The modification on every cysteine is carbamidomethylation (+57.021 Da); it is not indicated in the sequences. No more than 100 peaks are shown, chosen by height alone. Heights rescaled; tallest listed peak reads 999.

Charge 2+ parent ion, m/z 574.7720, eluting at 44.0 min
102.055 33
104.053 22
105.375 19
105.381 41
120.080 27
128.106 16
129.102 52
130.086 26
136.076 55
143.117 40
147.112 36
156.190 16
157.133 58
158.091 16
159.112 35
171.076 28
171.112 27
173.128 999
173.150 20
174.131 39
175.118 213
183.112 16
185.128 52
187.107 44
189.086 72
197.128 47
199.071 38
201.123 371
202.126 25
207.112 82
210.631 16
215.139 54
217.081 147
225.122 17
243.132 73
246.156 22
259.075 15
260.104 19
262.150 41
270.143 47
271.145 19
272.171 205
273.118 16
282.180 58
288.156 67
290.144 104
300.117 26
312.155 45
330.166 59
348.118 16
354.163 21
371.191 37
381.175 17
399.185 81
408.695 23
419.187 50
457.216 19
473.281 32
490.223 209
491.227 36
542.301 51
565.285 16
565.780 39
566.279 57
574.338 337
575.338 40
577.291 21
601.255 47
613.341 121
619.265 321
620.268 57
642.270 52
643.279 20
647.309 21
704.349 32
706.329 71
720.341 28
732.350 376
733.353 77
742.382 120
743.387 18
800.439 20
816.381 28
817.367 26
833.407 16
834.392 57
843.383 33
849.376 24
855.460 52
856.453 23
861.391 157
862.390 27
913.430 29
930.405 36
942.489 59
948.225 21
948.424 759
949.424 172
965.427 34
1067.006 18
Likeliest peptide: SLSELEAEDR [0.90]
Mods: none | Precursor mass error: -5.4 ppm | Cleavages seen: 8 of 9 | From protein: Protein translocase subunit SecA (Mp_5g09750, A0AAF6BGP6) | Position in protein: 677-686 | Taxon: Marchantia polymorpha | Observed mass: 1147.529 Da | Order not shown by the fragments: S1-L2
Explained peaks:
175.12: y1
290.14: y2
419.19: y3
490.22: y4
619.27: y5
732.35: y6
861.39: y7
948.42: y8
201.12: b2
288.16: b3
158.09: y1-NH3
273.12: y2-NH3
601.26: y5-H2O
843.38: y7-H2O
930.41: y8-H2O
183.11: b2-H2O
270.14: b3-H2O
399.19: b4-H2O
173.13: a2
189.09: internal-SE-CO
199.07: internal-SE-H2O
215.14: internal-EL-CO
217.08: internal-SE
225.12: internal-EL-H2O
243.13: internal-EL
312.16: internal-LSE-H2O
330.17: internal-LSE
102.06: immonium E
174.13: a2+i
202.13: b2+i
271.15: b3-H2O+i
491.23: y4+i
620.27: y5+i
733.35: y6+i
862.39: y7+i
949.42: y8+i

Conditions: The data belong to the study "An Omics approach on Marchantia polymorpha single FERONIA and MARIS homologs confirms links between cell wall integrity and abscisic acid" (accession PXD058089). The sample was prepared from Marchantia polymorpha. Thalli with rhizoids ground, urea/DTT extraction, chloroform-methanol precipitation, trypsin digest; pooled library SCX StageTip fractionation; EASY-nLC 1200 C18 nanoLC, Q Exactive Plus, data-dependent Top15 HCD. Sample conditions: run type: fraction series; material: thallus with rhizoids; pooled conditions: Tak-1, Tak-2, Mpfer-1, Mpmri-1; extract: strong cation exchange fractionation; fraction: SCX fraction 5. Protein cleavage by trypsin. Recorded with HCD fragmentation (instrument: Q Exactive Plus).